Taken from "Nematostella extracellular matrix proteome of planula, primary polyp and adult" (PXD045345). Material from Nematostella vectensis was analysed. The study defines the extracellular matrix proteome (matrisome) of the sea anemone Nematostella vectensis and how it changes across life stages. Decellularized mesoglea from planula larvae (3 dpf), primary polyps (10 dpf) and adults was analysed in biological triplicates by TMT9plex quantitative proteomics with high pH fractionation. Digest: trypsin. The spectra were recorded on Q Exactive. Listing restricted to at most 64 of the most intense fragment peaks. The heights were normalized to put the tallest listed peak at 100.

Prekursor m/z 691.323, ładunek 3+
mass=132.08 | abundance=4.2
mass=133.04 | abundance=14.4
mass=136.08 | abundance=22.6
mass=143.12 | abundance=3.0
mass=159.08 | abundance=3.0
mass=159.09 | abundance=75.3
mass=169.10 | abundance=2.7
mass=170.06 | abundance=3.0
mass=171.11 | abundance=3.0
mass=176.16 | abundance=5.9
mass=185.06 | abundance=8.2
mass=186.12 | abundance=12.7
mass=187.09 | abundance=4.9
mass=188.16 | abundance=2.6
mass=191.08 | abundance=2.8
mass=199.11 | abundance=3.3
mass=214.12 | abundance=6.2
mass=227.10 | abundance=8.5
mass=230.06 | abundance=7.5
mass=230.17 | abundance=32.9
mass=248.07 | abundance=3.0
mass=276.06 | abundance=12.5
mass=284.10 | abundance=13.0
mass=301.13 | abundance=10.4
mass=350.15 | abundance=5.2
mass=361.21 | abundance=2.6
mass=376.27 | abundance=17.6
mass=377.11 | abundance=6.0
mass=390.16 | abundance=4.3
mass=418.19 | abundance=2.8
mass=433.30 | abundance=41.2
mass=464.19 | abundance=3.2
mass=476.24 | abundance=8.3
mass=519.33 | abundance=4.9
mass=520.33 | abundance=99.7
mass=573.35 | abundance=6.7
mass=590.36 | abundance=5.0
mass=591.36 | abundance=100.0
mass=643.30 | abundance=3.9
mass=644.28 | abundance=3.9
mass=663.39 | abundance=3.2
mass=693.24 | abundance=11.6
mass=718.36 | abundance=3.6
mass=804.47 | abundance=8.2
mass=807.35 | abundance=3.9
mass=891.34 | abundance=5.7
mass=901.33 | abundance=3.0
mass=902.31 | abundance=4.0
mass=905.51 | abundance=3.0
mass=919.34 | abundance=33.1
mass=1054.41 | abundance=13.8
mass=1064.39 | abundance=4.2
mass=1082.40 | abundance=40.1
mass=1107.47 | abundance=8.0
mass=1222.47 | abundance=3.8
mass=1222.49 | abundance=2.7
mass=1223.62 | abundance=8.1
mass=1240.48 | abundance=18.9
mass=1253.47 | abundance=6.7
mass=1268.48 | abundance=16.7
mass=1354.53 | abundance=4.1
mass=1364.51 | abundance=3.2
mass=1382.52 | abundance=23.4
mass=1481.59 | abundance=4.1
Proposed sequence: C[Carbamidomethyl]DTC[Carbamidomethyl]RPEYWNVASGK[TMT6plex], 99%
PTMs: carbamidomethylation on C1, carbamidomethylation on C4 and a TMT 6/10/11-plex tag on K15
Elemental formula: C85[13C]4H135N24[15N]O28S2
Calculated monoisotopic mass: 2070.9454 Da
Source protein: Laminin subunit gamma-1 (NEMVEDRAFT_v1g119462, A7SIF3)
Location: 902-916
Organism: Nematostella vectensis
Order not fixed by the main ion series: C1-D2, C4-R5, P6-E7
Fragment matches: 591.36 is y4; 520.33 is y3; 159.09 is W immonium; 433.30 is y2; 1082.40 is b8; 919.34 is b7; 230.17 is intact tag; 1382.52 is b10; 136.08 is Y immonium; 1240.48 is a9; 376.27 is y1; 1268.48 is b9; 133.04 is a1; 1054.41 is a8; 186.12 is internal-NV-CO; 276.06 is b2; 693.24 is b5; 301.13 is internal-WN; 227.10 is internal-PE; 804.47 is y6; 573.35 is y4-H2O; 214.12 is internal-NV; 377.11 is b3; 891.34 is a7; 350.15 is internal-YW; 390.16 is internal-PEY; 1064.39 is b8-H2O; 1354.53 is a10; 1481.59 is b11; 902.31 is b7-NH3; 199.11 is internal-PE-CO; 464.19 is internal-YWN; 1364.51 is b10-H2O; 248.07 is a2; 143.12 is internal-VA-CO; 159.08 is internal-AS; 901.33 is b7-H2O; 171.11 is internal-VA; 418.19 is internal-TC[Carbamidomethyl]R